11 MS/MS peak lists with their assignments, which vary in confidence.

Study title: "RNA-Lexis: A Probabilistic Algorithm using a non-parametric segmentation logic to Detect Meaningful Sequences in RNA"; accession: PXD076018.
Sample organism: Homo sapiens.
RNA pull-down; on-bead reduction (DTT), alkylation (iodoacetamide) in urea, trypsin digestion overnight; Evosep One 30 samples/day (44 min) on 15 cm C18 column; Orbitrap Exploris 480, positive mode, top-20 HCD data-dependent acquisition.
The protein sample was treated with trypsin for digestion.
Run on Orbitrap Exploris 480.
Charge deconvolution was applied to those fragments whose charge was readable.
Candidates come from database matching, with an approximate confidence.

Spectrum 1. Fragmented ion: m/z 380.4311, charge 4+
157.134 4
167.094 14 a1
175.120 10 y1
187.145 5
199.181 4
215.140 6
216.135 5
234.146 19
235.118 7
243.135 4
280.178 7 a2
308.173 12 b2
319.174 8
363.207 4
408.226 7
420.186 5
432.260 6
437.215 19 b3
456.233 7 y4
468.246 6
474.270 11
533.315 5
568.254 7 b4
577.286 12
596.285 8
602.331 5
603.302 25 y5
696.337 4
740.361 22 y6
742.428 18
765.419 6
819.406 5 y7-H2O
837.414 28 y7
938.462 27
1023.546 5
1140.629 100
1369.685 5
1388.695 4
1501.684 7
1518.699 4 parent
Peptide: [+57.0215]-HLEMNPHFGSHR
Conf.: tentative, 45%
Other contenders: H[+57.0215]LEMNPHFGSHR (doubtful, 25%)
The doubt is over which residue is modified.

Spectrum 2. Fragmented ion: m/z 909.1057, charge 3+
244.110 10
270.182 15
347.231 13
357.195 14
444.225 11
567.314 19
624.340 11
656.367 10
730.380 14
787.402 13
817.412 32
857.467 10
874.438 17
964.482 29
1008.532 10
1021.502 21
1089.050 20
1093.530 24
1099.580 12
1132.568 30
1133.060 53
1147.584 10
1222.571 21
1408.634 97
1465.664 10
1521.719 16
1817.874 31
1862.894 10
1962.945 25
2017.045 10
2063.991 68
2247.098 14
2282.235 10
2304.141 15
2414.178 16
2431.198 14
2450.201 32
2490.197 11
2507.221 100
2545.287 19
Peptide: no confident match

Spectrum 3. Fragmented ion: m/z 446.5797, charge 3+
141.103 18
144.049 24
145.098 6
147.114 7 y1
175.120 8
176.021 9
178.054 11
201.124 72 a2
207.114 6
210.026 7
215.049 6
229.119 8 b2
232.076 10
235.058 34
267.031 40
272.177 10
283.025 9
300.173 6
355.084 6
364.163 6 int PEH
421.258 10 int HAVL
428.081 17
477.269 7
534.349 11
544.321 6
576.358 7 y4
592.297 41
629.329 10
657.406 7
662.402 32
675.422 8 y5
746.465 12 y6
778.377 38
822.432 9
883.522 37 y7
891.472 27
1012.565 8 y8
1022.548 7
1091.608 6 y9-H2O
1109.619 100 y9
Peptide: DLPEHAVLK[+57.0215]MK
Conf.: tentative, 45%
Other contenders: DLPEHAVLKM[+57.0215]K (doubtful, 30%)
The doubt is over which residue is modified.

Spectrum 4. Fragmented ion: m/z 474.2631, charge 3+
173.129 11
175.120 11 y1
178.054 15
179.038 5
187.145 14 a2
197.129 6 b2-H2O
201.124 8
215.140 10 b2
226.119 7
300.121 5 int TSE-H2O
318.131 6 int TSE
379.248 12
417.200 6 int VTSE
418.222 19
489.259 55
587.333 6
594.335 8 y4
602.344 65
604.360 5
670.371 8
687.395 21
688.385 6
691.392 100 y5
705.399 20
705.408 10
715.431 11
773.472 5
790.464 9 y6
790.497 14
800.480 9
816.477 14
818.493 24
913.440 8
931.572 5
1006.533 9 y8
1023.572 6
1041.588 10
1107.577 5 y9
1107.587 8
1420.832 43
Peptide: ITVTSEVPFSK[+57.0215]R
Conf.: leaning, 70%
Other contenders: nothing close

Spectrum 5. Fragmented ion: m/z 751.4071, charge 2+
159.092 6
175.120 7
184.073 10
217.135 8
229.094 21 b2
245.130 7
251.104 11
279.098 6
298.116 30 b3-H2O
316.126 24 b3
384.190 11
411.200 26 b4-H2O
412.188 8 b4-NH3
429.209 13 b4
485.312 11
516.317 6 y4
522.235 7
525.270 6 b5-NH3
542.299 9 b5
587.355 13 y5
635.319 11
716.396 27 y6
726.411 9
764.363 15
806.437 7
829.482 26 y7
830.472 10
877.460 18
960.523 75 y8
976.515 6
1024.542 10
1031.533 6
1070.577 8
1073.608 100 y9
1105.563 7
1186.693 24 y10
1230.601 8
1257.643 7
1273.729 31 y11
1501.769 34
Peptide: [+57.0215]-GNSIIMLEALERV
Conf.: leaning, 65%
Other contenders: nothing close

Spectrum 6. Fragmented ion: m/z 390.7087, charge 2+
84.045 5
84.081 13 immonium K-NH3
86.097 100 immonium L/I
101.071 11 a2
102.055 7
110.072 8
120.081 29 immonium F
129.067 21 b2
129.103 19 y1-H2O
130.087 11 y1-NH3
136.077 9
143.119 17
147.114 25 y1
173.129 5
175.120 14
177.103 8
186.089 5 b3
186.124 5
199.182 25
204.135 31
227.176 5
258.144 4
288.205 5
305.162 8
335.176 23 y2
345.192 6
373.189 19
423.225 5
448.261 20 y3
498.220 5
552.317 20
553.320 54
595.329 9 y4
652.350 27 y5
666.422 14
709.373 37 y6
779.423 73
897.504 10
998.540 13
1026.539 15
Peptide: AGGFLM[+57.0215]K
Conf.: leaning, 75%
Other contenders: nothing close

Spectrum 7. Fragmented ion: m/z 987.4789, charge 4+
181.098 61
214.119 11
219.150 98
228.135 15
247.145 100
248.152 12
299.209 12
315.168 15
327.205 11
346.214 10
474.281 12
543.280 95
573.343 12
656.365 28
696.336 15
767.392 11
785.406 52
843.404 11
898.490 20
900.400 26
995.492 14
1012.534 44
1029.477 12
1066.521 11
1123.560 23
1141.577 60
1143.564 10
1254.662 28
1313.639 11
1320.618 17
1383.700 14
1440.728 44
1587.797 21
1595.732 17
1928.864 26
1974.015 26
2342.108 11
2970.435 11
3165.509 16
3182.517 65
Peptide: no peptide assigned

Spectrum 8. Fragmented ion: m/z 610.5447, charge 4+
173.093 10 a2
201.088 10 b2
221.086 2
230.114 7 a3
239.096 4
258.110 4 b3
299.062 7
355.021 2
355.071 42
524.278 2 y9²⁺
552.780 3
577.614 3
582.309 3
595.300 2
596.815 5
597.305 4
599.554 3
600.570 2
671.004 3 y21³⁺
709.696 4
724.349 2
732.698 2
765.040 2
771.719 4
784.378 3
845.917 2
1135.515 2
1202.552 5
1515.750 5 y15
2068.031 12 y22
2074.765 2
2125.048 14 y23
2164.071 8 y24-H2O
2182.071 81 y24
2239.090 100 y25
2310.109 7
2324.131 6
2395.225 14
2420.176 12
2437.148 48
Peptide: AEGGGGGGRPGAPAAGDGKTEQK[+57.0215]GGDK
Conf.: doubtful, 15%
Other contenders: AEGGGGGGRPGAPAAGDGK[+57.0215]TEQKGGDK (doubtful, 15%)
The doubt is over which residue is modified.

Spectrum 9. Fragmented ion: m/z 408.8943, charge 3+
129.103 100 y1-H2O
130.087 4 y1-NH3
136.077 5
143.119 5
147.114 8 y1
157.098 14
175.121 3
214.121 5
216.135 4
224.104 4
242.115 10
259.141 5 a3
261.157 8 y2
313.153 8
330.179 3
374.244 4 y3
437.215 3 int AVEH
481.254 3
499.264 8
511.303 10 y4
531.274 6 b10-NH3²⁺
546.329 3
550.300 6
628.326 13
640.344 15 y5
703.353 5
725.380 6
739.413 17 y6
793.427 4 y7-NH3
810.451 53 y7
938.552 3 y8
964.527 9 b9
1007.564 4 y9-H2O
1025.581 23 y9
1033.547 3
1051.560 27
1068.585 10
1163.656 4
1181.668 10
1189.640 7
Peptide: [+43.0058]-GVSKAVEHINK
Conf.: tentative, 50%
Other contenders: GVSK[+43.0058]AVEHINK (doubtful, 35%)
The doubt is over which residue is modified.
Taxon: Homo sapiens

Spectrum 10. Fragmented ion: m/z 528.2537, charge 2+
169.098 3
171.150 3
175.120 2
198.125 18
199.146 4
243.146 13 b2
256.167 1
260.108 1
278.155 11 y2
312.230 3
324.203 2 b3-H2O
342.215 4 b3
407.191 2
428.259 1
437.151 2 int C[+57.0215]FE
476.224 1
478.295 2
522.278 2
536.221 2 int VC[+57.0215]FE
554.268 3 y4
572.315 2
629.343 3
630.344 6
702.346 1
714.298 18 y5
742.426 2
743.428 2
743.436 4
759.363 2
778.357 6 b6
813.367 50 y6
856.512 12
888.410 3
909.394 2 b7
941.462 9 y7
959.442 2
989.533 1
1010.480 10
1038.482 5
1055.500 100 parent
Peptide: [+57.0215]-GKVC[+57.0215]FEMK
Conf.: leaning, 70%
Other contenders: GK[+57.0215]VC[+57.0215]FEMK (doubtful, 15%)
The doubt is over which residue is modified.
Taxon: Homo sapiens

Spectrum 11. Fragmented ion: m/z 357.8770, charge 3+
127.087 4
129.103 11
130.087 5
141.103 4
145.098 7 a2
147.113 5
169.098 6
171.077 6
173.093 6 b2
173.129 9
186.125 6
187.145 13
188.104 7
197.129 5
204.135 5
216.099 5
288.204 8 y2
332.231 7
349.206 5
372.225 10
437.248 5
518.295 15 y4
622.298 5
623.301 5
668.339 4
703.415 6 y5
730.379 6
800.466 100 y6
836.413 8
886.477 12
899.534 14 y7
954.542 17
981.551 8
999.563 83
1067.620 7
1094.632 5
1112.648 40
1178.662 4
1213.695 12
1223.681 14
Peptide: ATVPK[+57.0215]TEIR
Conf.: leaning, 75%
Other contenders: nothing close